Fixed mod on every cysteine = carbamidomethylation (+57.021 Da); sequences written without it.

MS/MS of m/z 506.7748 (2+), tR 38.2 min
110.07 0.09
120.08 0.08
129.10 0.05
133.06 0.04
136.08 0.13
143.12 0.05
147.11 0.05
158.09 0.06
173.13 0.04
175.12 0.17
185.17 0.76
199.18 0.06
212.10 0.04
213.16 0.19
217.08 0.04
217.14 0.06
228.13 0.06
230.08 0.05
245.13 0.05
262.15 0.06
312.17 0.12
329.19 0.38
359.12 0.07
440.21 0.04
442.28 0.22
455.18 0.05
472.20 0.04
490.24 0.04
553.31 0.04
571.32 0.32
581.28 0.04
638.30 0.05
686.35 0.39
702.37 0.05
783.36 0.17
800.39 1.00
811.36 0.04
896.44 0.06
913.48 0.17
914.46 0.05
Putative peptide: VLNDELPGR (almost certain, 99%)
PTMs: none; Calculated mass: 1011.5349 Da; Mass error: +0.1 ppm; Share of listed intensity explained: 78%; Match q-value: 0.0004; Source protein: Flavin-containing monooxygenase 1 (FMO1, Q01740); Observed mass: 1011.535 Da; Peptide ends: one end was not made by the enzyme; Stretches of unproven order: P7-G8
Interpreted peaks:
- y(1), 175.12
- y(3), 329.19
- y(4), 442.28
- y(5), 571.32
- y(6), 686.35
- y(7), 800.39
- y(8), 913.48
- b(2), 213.16
- y(1)-NH3, 158.09
- y(3)-NH3, 312.17
- y(5)-H2O, 553.31
- y(7)-NH3, 783.36
- y(8)-NH3, 896.44
- a(2), 185.17
- internal LN, 228.13
- internal ND, 230.08
- internal NDE, 359.12
- internal LNDE, 472.20

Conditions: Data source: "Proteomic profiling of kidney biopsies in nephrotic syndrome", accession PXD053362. Organism: Homo sapiens. Sample details: material: laser-microdissected kidney biopsy tissue (FFPE); clinical group: idiopathic nephrotic syndrome. Protein cleavage by trypsin. Instrument and fragmentation method: Orbitrap Exploris 480, HCD.